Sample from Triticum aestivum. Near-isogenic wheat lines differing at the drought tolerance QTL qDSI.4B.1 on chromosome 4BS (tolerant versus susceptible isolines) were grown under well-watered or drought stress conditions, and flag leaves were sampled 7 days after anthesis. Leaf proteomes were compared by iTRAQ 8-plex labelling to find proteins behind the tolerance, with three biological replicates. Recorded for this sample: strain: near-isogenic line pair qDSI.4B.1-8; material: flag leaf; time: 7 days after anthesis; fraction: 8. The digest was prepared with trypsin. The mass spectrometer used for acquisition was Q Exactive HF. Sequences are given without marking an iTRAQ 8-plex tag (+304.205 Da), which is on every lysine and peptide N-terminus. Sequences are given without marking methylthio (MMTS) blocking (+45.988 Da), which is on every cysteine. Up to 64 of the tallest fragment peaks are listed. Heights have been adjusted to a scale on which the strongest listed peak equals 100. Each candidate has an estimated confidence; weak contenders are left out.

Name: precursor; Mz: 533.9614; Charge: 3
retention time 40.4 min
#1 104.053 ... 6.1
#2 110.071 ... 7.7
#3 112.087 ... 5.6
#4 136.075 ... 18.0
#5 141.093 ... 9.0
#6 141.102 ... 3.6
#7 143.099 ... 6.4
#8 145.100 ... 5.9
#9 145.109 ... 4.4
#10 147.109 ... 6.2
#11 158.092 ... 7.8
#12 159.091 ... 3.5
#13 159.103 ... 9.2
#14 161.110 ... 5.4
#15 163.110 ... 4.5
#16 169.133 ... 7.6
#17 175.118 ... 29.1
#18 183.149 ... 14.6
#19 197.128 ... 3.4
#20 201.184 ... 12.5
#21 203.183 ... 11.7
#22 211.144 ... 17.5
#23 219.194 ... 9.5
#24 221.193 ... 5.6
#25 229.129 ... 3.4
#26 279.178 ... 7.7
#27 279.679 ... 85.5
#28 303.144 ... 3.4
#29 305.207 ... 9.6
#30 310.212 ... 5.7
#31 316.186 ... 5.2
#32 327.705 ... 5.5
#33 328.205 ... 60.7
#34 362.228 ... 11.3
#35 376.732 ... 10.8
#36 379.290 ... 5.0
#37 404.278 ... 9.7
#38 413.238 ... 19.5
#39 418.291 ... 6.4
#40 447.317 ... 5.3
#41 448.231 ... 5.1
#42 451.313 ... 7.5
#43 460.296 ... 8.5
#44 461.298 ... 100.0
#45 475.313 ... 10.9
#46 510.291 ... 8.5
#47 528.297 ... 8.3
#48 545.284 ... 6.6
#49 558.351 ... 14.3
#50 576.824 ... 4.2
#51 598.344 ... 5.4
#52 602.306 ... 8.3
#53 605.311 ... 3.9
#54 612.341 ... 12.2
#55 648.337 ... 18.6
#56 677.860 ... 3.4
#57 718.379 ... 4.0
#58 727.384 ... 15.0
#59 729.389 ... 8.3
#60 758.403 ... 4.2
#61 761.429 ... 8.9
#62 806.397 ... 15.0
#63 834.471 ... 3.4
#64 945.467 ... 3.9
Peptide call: GLYRGFGPAMAR 99%
Modified residues: only the fixed ones; Chemical formula: C65[13C]7H114N21[15N]O17S; Theoretical neutral mass: 1598.8658 Da; Bond coverage: 9 of 11; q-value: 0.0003; Neutral mass: 1598.862 Da; Residues the ladder does not order: Y3-R4, G5-F6
Assigned peaks:
mz,ion
104.053,M immonium
112.087,R-NH3 immonium
136.075,Y immonium
158.092,y1-NH3+
175.118,y1+
229.129,y2-NH3+
362.228,b1+
447.317,a2+
448.231,y4+
475.313,b2+
528.297,b7++
545.284,y5+
576.824,b8++
602.306,y6+
612.341,b9++
677.860,b10++
806.397,y8+
834.471,b5-NH3+
945.467,y9-NH3+